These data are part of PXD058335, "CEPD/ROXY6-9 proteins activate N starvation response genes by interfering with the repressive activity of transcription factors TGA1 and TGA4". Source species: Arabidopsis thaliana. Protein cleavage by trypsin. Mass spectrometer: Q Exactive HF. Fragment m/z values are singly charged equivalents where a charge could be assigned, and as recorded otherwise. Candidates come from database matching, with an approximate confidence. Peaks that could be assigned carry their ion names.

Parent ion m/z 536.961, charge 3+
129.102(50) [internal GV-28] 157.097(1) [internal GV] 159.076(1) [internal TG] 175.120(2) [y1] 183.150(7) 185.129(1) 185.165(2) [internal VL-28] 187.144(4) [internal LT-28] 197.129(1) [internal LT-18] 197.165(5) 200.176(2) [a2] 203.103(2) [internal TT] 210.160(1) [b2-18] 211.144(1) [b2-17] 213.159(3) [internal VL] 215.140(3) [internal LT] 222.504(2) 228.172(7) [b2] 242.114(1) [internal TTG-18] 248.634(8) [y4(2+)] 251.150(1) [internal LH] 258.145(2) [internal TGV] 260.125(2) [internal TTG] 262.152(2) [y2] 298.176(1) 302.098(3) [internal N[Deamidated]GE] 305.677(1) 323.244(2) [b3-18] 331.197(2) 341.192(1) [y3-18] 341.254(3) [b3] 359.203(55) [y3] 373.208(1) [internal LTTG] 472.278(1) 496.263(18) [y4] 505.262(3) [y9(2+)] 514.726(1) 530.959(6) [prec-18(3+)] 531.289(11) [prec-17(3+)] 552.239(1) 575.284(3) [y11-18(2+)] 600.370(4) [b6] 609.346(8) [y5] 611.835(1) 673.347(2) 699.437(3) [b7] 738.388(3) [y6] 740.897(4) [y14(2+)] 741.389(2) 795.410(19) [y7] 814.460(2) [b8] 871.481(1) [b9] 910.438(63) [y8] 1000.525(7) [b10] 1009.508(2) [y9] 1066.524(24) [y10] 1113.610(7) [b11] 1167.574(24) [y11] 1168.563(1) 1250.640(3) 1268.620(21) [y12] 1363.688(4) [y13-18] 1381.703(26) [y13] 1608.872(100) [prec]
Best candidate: KVLTTGVN[Deamidated]GELHPSR
How sure: 0.99
Calculated mass: 1607.8631 Da
Share of listed intensity explained: 94%
Cleavages seen: 14 of 14
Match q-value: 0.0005
Precursor neutral mass: 1607.861 Da
Residues the ladder does not order: none